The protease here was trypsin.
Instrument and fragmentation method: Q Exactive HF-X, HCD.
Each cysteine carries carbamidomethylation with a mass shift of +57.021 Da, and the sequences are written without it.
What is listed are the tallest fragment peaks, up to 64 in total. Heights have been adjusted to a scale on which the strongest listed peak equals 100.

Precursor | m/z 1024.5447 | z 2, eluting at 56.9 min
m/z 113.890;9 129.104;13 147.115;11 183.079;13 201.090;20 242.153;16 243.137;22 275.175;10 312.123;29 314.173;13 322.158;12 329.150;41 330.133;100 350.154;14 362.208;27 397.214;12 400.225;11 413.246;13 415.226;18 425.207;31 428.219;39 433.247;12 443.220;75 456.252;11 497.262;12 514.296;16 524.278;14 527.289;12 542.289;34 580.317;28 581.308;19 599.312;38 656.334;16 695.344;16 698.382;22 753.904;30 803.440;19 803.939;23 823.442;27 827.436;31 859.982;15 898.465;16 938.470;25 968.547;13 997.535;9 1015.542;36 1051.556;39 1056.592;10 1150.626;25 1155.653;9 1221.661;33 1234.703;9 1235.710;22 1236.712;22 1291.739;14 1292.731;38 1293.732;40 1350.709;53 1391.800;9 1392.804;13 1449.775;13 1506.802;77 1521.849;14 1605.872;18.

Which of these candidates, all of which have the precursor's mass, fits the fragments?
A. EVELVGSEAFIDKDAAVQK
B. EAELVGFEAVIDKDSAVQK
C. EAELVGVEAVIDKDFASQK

C, namely EAELVGVEAVIDKDFASQK.

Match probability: 99%
Matched peaks: y1 147.115, y2 275.175, y3 362.208, y4 433.247, y5 580.317, y6 695.344, y7 823.442, y8 938.470, y9 1051.556, y10 1150.626, y11 1221.661, y12 1350.709, y13 1449.775, y14 1506.802, y14++ 753.904, y15 1605.872, y15++ 803.440, y16++ 859.982, b2 201.090, b3 330.133, b4 443.220, b5 542.289, b6 599.312, b7 698.382, b9 898.465, b10 997.535, y1-H2O 129.104, b2-H2O 183.079, b3-H2O 312.123, b4-H2O 425.207, b5-H2O 524.278, a4 415.226, a5 514.296, parent-H2O++ 1015.542, EL internal 243.137, AEL internal 314.173, AELV internal 413.246, y15++ iso1 803.939
Further peaks fit a co-eluting peptide: DVNVVEVGPGIGALTEHLAR (2+, m/z 1023.57): b3 329.150, b4 428.219, b5 527.289, b6 656.334, y12 1234.703